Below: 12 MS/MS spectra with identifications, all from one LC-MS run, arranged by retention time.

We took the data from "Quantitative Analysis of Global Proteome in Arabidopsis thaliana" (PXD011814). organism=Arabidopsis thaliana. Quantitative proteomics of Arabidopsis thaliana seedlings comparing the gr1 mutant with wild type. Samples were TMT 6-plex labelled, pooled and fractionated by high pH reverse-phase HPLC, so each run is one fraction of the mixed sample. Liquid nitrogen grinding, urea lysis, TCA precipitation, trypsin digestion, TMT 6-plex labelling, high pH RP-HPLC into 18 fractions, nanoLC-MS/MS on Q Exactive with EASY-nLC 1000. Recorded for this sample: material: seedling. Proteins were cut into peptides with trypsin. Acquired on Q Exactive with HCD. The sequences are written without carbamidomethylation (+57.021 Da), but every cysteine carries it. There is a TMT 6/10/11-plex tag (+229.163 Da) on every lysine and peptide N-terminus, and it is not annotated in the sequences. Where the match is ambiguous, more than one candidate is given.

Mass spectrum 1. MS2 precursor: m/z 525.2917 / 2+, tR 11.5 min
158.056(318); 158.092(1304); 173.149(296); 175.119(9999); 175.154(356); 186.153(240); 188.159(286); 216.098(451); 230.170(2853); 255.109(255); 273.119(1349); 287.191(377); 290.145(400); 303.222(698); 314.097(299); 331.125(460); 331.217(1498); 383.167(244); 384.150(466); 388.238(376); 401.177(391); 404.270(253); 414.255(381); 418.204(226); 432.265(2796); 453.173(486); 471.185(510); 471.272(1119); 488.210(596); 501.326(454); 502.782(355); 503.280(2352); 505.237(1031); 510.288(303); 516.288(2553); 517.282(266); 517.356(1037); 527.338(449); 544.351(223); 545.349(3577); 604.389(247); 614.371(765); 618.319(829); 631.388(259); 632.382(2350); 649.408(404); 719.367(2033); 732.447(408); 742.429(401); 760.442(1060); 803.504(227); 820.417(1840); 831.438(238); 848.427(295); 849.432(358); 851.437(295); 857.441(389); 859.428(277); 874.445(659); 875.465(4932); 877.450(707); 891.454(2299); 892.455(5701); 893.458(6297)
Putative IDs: {"TTISQDR": "very high, 99%"}
Cleavages seen: 6 of 6 | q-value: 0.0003 | Organism: Arabidopsis thaliana
Fragment ions:
y1-17 158.092
y1 175.119
int. SQ 216.098
cleaved tag 230.170
y2-17 273.119
y2 290.145
a1 303.222
int. SQD 331.125
b1 331.217
y3-17 401.177
a2 404.270
b2-18 414.255
y3 418.204
b2 432.265
y4-17 488.210
y4 505.237
p-18^2 516.288
a3 517.356
b3-18 527.338
b3 545.349
a4 604.389
b4-18 614.371
y5 618.319
b4 632.382
y6 719.367
a5 732.447
b5-18 742.429
b5 760.442
b6 875.465

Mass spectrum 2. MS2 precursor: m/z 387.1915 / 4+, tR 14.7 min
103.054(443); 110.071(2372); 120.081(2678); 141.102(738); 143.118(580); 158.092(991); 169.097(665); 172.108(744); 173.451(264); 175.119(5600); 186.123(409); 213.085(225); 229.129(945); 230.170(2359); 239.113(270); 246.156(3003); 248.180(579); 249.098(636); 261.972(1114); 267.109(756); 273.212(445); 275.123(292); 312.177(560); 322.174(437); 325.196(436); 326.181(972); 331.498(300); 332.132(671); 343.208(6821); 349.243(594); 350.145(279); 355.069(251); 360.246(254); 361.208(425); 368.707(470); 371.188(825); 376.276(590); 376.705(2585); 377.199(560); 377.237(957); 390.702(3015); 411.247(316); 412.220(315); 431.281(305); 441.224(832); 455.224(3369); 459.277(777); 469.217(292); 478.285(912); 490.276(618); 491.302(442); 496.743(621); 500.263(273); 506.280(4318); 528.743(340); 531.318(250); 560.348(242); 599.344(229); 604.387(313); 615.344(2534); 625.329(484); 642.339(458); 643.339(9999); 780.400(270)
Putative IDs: {"FEHHEM[Oxidation]FPAR": "very high, 99%"}
Cleavages seen: 9 of 9 | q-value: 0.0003
Fragment ions:
imm H 110.071
imm F 120.081
int. PA-28 141.102
y1-17 158.092
int. PA 169.097
y3^2 172.108
y1 175.119
y2-17 229.129
cleaved tag 230.170
int. EH-28 239.113
y2 246.156
int. EH-18 249.098
int. EH 267.109
int. HH 275.123
b3^2 322.174
y3-18 325.196
y3-17 326.181
y3 343.208
a1 349.243
b1 377.237
b4^2 390.702
b5^2 455.224
a2 478.285
y4 490.276
b2 506.280
b6^2 528.743
a3 615.344
b3-18 625.329
b3 643.339
b4 780.400

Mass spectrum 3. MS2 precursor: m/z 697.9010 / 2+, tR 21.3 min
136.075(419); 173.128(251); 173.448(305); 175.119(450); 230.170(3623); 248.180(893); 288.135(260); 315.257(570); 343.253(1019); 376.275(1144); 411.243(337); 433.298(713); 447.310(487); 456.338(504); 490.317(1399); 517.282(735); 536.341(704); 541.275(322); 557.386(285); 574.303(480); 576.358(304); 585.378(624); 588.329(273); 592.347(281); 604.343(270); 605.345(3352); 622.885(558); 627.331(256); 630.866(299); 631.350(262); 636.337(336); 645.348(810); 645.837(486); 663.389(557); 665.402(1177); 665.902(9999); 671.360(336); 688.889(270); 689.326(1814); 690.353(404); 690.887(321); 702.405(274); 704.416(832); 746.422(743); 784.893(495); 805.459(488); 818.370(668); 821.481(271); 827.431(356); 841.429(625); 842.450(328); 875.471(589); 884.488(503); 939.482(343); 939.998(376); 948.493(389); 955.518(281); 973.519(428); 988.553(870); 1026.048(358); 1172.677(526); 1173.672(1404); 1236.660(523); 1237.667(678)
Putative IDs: {"LLEM[Oxidation]SEAK": "high, 90%"}
Cleavages seen: 7 of 7 | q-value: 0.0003
Fragment ions:
cleaved tag 230.170
a1 315.257
b1 343.253
y1 376.275
y2 447.310
b2 456.338
a3 557.386
y3 576.358
b3 585.378
y4 663.389
p-64^2 665.902
p-18^2 688.889
y5-64 746.422
y6-64 875.471
b6-64 884.488
b6 948.493
y7-64 988.553

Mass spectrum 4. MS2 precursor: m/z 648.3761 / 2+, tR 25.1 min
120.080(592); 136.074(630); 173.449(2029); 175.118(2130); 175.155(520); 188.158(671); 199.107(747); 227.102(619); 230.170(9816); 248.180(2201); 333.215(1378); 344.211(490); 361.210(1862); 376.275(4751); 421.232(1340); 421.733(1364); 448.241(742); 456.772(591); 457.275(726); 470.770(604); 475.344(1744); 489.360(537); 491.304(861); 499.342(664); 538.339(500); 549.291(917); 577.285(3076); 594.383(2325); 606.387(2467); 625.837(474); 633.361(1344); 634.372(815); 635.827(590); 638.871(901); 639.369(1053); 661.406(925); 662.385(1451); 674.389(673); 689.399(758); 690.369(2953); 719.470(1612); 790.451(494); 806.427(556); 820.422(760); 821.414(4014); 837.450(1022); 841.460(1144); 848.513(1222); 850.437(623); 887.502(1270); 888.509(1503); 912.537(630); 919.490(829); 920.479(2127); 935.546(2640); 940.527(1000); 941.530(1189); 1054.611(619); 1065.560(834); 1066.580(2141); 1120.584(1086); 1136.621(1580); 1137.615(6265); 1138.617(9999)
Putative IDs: {"MSEIMVK": "very high, 99%"}
Cleavages seen: 6 of 6 | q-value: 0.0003
Fragment ions:
cleaved tag 230.170
a1 333.215
b1 361.210
y1 376.275
b2 448.241
y2 475.344
a3 549.291
b3 577.285
y3 606.387
p-18^2 639.369
b4 690.369
y4 719.470
b5 821.414
y5 848.513
b6 920.479
y6 935.546

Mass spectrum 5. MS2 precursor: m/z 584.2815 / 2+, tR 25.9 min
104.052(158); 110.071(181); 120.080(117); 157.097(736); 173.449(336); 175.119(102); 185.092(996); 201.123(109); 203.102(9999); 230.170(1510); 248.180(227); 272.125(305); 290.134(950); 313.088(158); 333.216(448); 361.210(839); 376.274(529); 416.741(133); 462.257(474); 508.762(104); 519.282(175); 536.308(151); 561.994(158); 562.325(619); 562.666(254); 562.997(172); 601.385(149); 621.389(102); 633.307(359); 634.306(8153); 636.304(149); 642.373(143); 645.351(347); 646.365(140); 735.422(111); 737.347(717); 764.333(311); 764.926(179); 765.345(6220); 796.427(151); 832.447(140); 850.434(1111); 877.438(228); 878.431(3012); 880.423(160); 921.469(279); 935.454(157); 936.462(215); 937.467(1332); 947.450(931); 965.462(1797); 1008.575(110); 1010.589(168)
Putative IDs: {"MTGDMLSPS": "very high, 99%"}
Cleavages seen: 7 of 8 | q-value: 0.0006
Fragment ions:
imm M 104.052
y2-18 185.092
int. LS 201.123
y2 203.102
cleaved tag 230.170
y3-18 272.125
y3 290.134
a1 333.216
b1 361.210
b2 462.257
b3 519.282
b4 634.306
a5 737.347
b5 765.345
a6 850.434
b6 878.431
a7 937.467
b7-18 947.450
b7 965.462

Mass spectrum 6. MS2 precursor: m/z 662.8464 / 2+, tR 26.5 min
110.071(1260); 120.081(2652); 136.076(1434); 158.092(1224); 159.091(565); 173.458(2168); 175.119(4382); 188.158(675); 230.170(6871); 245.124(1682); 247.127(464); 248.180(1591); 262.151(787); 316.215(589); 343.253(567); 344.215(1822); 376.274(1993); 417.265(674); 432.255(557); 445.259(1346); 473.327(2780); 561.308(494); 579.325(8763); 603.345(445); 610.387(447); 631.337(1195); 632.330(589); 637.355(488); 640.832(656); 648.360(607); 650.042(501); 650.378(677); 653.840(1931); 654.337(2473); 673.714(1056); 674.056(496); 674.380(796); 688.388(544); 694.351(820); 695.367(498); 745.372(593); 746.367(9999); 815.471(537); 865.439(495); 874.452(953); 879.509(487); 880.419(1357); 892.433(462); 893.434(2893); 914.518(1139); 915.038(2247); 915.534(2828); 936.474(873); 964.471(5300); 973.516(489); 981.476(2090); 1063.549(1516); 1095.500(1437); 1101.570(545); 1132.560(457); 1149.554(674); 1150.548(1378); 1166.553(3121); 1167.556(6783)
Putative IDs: {"NTWDFAVSR": "very high, 99%"}
Cleavages seen: 8 of 8 | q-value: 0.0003
Fragment ions:
imm F 120.081
y1-17 158.092
imm W 159.091
y1 175.119
cleaved tag 230.170
y2-17 245.124
y2 262.151
a1 316.215
b1 344.215
a2 417.265
y4 432.255
b2 445.259
y5-18 561.308
y5 579.325
a3 603.345
b3 631.337
p-18^2 653.840
p-17^2 654.337
y6 694.351
b4 746.367
a5 865.439
b5 893.434
a6 936.474
b6 964.471
y8 981.476
b7 1063.549
b8-18 1132.560

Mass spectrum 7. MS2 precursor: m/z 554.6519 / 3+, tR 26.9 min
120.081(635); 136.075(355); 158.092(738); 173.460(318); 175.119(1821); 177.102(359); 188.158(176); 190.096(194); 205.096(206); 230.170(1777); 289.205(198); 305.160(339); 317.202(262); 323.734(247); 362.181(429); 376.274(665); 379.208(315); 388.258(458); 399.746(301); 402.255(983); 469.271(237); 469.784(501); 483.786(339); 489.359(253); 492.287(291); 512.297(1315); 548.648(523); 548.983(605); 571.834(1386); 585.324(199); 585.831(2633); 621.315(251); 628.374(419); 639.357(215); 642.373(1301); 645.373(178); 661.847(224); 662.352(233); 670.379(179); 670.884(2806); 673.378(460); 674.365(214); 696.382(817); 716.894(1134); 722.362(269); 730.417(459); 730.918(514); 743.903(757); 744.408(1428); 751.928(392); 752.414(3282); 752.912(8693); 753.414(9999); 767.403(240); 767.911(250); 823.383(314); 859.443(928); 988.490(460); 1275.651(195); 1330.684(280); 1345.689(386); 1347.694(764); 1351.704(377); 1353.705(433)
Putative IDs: {"SKEYGFLGFR": "very high, 99%"}
Cleavages seen: 9 of 9 | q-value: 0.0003
Fragment ions:
imm F 120.081
imm Y 136.075
y1-17 158.092
y1 175.119
cleaved tag 230.170
a1 289.205
y2-17 305.160
b1 317.202
y3-17 362.181
y3 379.208
b3^2 402.255
b4^2 483.786
y4 492.287
b5^2 512.297
p-18^3 548.648
p-18^3 iso1 548.983
b6^2 585.831
y5 639.357
b7^2 642.373
b8^2 670.884
y9^2 673.378
y6 696.382
y7 859.443
y8 988.490

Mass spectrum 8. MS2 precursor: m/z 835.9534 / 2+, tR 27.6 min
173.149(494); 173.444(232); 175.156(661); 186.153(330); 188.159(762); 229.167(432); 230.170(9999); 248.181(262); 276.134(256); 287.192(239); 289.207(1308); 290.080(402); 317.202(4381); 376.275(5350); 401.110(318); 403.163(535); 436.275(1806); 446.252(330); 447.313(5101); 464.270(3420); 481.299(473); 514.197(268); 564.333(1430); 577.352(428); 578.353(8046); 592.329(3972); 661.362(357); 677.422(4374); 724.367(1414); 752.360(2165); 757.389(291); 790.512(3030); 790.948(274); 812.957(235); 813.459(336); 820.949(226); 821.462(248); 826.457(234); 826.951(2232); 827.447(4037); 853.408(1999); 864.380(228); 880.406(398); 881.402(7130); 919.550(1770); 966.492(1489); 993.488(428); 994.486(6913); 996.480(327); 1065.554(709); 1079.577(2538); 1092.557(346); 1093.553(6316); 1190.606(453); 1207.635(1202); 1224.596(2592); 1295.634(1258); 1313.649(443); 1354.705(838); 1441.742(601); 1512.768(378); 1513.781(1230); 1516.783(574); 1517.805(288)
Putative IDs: {"SFQCELVMAK": "very high, 99%"}
Cleavages seen: 9 of 9 | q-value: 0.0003
Fragment ions:
cleaved tag 230.170
int. FQ 276.134
a1 289.207
int. CE 290.080
b1 317.202
y1 376.275
int. CEL 403.163
a2 436.275
y2 447.313
b2 464.270
a3 564.333
y3 578.353
b3 592.329
y4 677.422
a4 724.367
b4 752.360
y5 790.512
p-18^2 826.951
p-17^2 827.447
a5 853.408
b5-17 864.380
b5 881.402
y6 919.550
a6 966.492
b6 994.486
a7 1065.554
y7 1079.577
b7 1093.553
y8-17 1190.606
y8 1207.635
b8 1224.596
b9 1295.634
y9 1354.705

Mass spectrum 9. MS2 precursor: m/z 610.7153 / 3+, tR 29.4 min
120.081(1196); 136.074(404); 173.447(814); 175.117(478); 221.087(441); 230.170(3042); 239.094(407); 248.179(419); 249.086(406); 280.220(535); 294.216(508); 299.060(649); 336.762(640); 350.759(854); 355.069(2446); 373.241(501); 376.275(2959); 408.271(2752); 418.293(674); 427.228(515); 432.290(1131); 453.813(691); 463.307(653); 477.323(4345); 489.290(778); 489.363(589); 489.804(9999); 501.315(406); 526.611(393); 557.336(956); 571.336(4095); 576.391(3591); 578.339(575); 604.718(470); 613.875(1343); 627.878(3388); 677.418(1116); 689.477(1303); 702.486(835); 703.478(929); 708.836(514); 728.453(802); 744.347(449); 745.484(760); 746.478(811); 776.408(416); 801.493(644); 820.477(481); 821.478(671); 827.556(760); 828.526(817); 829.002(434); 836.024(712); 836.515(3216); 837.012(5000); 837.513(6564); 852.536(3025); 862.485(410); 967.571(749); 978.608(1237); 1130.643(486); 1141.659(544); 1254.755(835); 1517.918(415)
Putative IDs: {"KLYDYLVTK": "very high, 99%"}
Cleavages seen: 8 of 8 | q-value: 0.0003
Fragment ions:
imm Y 136.074
cleaved tag 230.170
b1^2 294.216
b2^2 350.759
y1 376.275
b3^2 432.290
y2 477.323
b4^2 489.804
b5^2 571.336
y3 576.391
p-18^3 604.718
b6^2 627.878
b7^2 677.418
y4 689.477
y5 852.536
y6 967.571
b4 978.608
y7 1130.643
b5 1141.659
b6 1254.755

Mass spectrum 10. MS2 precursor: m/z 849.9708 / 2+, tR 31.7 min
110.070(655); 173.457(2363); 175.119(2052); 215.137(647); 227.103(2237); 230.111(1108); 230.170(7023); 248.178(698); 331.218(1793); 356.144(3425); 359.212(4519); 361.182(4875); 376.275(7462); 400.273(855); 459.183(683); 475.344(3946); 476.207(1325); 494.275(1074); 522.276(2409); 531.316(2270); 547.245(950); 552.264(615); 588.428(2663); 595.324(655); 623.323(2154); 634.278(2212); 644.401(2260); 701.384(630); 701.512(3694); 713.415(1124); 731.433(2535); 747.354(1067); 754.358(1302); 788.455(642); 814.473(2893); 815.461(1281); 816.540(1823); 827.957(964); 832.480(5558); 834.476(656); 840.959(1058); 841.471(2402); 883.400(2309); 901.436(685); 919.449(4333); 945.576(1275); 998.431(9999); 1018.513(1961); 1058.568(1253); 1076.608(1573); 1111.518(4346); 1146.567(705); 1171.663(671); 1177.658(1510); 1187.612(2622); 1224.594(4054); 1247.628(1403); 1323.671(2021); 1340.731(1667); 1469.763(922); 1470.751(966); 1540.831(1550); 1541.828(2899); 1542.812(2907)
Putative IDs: {"EYTMEDILVK": "very high, 99%"}
Cleavages seen: 9 of 9 | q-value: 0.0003
Fragment ions:
cleaved tag 230.170
a1 331.218
b1 359.212
y1 376.275
y2 475.344
a2 494.275
b2 522.276
y3 588.428
a3 595.324
b3 623.323
y4 701.512
b4 754.358
y5 816.540
p-18^2 840.959
p-17^2 841.471
b5 883.400
y6 945.576
b6 998.431
y7 1076.608
b7 1111.518
y8 1177.658
b8 1224.594
b9 1323.671
y9 1340.731

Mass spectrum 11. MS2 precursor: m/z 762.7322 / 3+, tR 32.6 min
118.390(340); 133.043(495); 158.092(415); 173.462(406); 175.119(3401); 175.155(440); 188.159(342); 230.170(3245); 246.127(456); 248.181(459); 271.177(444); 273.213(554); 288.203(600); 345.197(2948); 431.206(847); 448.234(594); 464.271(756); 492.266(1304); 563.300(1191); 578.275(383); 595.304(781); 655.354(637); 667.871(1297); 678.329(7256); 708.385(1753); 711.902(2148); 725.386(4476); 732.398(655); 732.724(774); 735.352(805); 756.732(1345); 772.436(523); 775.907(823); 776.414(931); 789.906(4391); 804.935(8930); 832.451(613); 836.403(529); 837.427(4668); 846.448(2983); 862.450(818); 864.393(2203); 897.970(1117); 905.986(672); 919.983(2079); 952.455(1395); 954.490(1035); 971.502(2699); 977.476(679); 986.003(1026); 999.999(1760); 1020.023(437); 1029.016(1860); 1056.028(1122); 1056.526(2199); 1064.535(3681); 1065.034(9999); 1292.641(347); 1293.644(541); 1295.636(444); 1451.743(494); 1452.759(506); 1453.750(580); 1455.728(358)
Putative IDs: {"DFADGELKDELFCIR": "very high, 99%"}
Cleavages seen: 14 of 14 | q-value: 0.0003
Fragment ions:
imm C(cam) 133.043
y1-17 158.092
y1 175.119
cleaved tag 230.170
y2-17 271.177
y2 288.203
b1 345.197
y3-17 431.206
y3 448.234
a2 464.271
b2 492.266
b3 563.300
y4-17 578.275
y4 595.304
y8^2 655.354
b8^2 667.871
b4 678.329
y5 708.385
y9^2 711.902
b9^2 725.386
b5 735.352
p-18^3 756.732
b10^2 789.906
y11^2 804.935
a6 836.403
y6 837.427
b11^2 846.448
y12^2 862.450
b6 864.393
y13^2 897.970
b12^2 919.983
y7 952.455
y14^2 971.502
b7 977.476
b13^2 999.999

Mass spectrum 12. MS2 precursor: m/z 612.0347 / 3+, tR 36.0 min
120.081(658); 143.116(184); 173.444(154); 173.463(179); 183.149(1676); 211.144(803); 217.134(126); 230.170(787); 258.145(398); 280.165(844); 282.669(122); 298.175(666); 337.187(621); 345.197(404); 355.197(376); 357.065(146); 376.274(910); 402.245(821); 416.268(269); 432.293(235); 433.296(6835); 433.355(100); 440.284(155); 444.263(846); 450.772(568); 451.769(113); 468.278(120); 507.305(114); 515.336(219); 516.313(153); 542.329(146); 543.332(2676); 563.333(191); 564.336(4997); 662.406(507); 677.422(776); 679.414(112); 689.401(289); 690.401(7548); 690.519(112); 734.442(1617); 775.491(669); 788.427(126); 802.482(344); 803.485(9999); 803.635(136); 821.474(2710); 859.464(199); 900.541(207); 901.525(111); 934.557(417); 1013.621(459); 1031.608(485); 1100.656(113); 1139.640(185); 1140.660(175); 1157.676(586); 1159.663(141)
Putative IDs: {"DVVFLPISGLMGK": "very high, 99%"}
Cleavages seen: 12 of 12 | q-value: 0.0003
Fragment ions:
imm F 120.081
int. LP-28 183.149
int. LP 211.144
cleaved tag 230.170
int. ISG 258.145
int. PIS-18 280.165
y3^2 282.669
int. PIS 298.175
b1 345.197
int. PISG 355.197
y1 376.274
a2 416.268
y2 433.296
b2 444.263
int. PISGL 468.278
y8-18^2 507.305
a3 515.336
y8^2 516.313
b3 543.332
y3 564.336
a4 662.406
y4 677.422
b4 690.401
y5 734.442
a5 775.491
b5 803.485
y6 821.474
b6 900.541
y7 934.557
b7 1013.621
y8 1031.608
b8 1100.656
b9 1157.676